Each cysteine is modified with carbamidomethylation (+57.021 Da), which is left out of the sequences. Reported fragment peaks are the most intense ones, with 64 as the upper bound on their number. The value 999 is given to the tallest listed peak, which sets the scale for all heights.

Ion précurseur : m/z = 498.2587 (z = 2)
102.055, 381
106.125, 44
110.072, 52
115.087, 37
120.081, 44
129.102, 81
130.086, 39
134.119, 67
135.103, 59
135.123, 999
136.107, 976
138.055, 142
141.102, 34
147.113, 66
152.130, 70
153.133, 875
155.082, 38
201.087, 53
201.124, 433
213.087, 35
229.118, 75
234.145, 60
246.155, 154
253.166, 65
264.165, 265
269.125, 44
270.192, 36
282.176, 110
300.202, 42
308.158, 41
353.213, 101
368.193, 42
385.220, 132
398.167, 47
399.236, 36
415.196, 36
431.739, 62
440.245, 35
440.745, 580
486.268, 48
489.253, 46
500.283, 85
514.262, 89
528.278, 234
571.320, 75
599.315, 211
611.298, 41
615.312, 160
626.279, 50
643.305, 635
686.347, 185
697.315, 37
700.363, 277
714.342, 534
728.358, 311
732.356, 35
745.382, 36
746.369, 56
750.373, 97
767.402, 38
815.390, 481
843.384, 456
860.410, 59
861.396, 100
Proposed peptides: {"QVAQSEAEK[+6.0201]": "high, 85%"}
PTMs: a heavy SILAC label on K9
Molecular formula: C34[13C]6H68N12O17
Theoretical neutral mass: 994.5027 Da
Error: +0.2 ppm
Share of listed intensity explained: 60%
Bonds covered: 4 of 8
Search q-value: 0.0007
Source protein: Zinc finger CCCH domain-containing protein 15 (Zc3h15, Q3TIV5)
Protein positions: 59-67
Protein's organism: Mus musculus
Measured neutral mass: 994.503 Da
Assignments:
102.055, 381 (imm(E))
106.125, 44 (unknown)
110.072, 52 (unknown)
115.087, 37 (unknown)
120.081, 44 (unknown)
129.102, 81 (unknown)
130.086, 39 (unknown)
134.119, 67 (unknown)
135.103, 59 (unknown)
135.123, 999 (y1-H2O)
136.107, 976 (y1-NH3)
138.055, 142 (unknown)
141.102, 34 (unknown)
147.113, 66 (unknown)
152.130, 70 (unknown)
153.133, 875 (y1)
155.082, 38 (unknown)
201.087, 53 (unknown)
201.124, 433 (unknown)
213.087, 35 (unknown)
229.118, 75 (unknown)
234.145, 60 (unknown)
246.155, 154 (unknown)
253.166, 65 (unknown)
264.165, 265 (y2-H2O)
269.125, 44 (unknown)
270.192, 36 (unknown)
282.176, 110 (y2)
300.202, 42 (unknown)
308.158, 41 (unknown)
353.213, 101 (y3)
368.193, 42 (unknown)
385.220, 132 (unknown)
398.167, 47 (unknown)
399.236, 36 (unknown)
415.196, 36 (unknown)
431.739, 62 (unknown)
440.245, 35 (unknown)
440.745, 580 (unknown)
486.268, 48 (a5)
489.253, 46 (p-H2O++)
500.283, 85 (unknown)
514.262, 89 (b5)
528.278, 234 (unknown)
571.320, 75 (unknown)
599.315, 211 (unknown)
611.298, 41 (unknown)
615.312, 160 (a6)
626.279, 50 (b6-NH3)
643.305, 635 (b6)
686.347, 185 (a7)
697.315, 37 (b7-NH3)
700.363, 277 (unknown)
714.342, 534 (b7)
728.358, 311 (unknown)
732.356, 35 (unknown)
745.382, 36 (unknown)
746.369, 56 (unknown)
750.373, 97 (y7-H2O)
767.402, 38 (unknown)
815.390, 481 (a8)
843.384, 456 (b8)
860.410, 59 (unknown)
861.396, 100 (unknown)

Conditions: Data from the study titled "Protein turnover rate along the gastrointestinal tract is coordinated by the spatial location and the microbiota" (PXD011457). This one is from Mus musculus. Sample details: treatment: germ-free. The peptides come from proteins digested with trypsin. Tandem mass spectra were obtained by HCD.